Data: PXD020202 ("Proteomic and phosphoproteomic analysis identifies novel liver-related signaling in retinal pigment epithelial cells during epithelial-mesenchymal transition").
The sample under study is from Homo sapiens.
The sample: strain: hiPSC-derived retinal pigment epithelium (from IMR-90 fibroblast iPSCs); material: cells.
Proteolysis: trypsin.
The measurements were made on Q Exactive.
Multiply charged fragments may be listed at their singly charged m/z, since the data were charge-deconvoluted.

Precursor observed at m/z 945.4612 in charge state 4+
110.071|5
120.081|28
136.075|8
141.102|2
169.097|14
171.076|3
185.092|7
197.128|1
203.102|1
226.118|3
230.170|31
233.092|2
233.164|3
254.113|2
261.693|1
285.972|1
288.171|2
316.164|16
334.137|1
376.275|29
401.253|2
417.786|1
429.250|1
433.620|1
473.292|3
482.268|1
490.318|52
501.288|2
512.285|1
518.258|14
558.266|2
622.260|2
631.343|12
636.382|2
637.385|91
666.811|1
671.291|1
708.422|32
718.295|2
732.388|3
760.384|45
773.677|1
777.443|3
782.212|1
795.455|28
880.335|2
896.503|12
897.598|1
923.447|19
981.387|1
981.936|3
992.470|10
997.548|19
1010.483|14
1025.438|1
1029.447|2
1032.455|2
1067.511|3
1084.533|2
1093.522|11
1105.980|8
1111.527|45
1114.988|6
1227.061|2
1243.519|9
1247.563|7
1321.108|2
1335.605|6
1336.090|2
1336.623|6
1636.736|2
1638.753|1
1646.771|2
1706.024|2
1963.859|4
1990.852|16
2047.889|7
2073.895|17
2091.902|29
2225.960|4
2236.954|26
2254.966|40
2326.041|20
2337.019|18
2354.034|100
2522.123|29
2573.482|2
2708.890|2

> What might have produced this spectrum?
[TMT6plex]-AGC[Carbamidomethyl]LEYSTPQGQDC[Carbamidomethyl]GHTYVPAFITTSAFNK[TMT6plex] (secure)

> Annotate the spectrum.
imm(H) 110.071
imm(F) 120.081
imm(Y) 136.075
int. PA-CO 141.102
int. PA 169.097
int. TT-H2O 185.092
int. VP 197.128
int. TT 203.102
int. PQ 226.118
cleaved tag 230.170
int. PAF 316.164
y1 376.275
int. PAFI 429.250
y2-NH3 473.292
y2 490.318
b3 518.258
b4 631.343
y3 637.385
y4 708.422
a5 732.388
b5 760.384
y5-H2O 777.443
y5 795.455
y6 896.503
b6 923.447
b7-H2O 992.470
y7 997.548
b7 1010.483
b8-H2O 1093.522
b8 1111.527
b13 1636.736
b16 1990.852
b17-H2O 2073.895
b17 2091.902
b18-H2O 2236.954
b18 2254.966
a19 2326.041
b19-NH3 2337.019
b19 2354.034
b21 2522.123

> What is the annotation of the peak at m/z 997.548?
The peak at m/z 997.548 is the ion y7, which here means the last 7 residues (TTSAFNK), charge 1+.